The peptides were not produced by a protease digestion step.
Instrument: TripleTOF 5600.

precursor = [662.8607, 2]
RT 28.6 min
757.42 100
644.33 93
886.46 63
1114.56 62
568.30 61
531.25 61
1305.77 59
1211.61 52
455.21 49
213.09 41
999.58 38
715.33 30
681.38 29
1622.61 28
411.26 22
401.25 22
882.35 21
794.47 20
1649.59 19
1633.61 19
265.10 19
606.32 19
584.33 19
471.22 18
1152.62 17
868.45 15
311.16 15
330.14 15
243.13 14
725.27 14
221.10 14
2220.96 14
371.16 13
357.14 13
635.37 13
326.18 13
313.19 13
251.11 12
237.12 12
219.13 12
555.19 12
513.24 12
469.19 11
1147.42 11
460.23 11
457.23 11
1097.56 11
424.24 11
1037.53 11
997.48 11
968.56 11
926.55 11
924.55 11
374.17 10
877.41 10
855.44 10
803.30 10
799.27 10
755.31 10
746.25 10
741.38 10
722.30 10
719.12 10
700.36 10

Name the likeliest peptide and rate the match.
LPDLEILPSGDR
Reliability: confident

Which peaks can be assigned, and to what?
LE internal = 243.13 | y3-NH3 = 330.14 | PSGD internal = 357.14 | y5-H2O = 513.24 | y5 = 531.25 | b5 = 568.30 | y11²⁺ = 606.32 | y6 = 644.33 | b6 = 681.38 | y7 = 757.42 | b7 = 794.47 | y8-H2O = 868.45 | y8 = 886.46 | y10 = 1114.56 | y11 = 1211.61

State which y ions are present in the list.
y5, y6, y7, y8, y10 and y11.

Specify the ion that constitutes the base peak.
m/z 757.42 is y7: the last 7 residues (ILPSGDR), charge 1+.

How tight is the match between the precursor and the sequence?
The theoretical m/z is 662.8590, which gives an error of +2.6 ppm.

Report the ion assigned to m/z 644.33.
It is y6 at m/z 644.33: the last 6 residues (LPSGDR), charge 1+.